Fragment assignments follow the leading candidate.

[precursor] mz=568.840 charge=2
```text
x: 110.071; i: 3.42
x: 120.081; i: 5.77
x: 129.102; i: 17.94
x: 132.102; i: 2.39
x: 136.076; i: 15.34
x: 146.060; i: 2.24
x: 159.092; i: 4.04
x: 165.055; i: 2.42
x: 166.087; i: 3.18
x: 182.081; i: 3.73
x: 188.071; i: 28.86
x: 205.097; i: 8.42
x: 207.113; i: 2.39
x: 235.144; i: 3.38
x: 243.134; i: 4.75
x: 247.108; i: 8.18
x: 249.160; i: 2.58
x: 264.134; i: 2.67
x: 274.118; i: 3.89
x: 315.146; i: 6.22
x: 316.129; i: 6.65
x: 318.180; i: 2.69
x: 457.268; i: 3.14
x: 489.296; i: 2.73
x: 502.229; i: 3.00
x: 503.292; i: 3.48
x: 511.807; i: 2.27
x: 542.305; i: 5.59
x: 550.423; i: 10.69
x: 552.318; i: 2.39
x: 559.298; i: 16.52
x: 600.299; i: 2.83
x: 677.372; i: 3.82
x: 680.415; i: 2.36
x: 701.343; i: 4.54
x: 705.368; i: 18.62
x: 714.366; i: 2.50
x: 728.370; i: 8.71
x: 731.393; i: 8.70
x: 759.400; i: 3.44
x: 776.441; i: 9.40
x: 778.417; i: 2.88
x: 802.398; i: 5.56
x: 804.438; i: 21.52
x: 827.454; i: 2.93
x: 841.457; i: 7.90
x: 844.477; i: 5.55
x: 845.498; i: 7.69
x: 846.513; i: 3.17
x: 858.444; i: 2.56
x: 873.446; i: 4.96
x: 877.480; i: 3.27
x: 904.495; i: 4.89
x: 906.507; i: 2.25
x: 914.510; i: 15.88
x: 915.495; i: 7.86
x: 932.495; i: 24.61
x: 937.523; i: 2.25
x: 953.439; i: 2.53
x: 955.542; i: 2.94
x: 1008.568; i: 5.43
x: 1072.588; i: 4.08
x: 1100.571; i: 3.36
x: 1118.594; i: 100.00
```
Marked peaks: 132.10 (y1 +L) | 457.27 (y4 +PEV) | 1008.57 (y8) | 552.32 (b4) | 680.42 (b5 +K) | 906.51 (b7 +PE) | 503.29 (b8^2 +V) | 120.08 (F immonium) | 136.08 (Y immonium)
Call: KYFLKPEVL (90%)
Modified residues: none
Explained intensity: 9%
Bonds covered: 5 of 8
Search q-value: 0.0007
Protein: Neutral cholesterol ester hydrolase 1 (NCEH1, Q6PIU2)
Taxon: Homo sapiens

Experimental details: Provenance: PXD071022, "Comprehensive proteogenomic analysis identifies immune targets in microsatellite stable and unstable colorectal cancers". The biological material was derived from Homo sapiens. The sample: material: primary tumor tissue (colon); clinical group: colorectal adenocarcinoma; extract: HLA class I peptides (W6/32 immunoprecipitation). Data were acquired on peptides that had not been treated with a protease. Mass spectrometer: Orbitrap Ascend.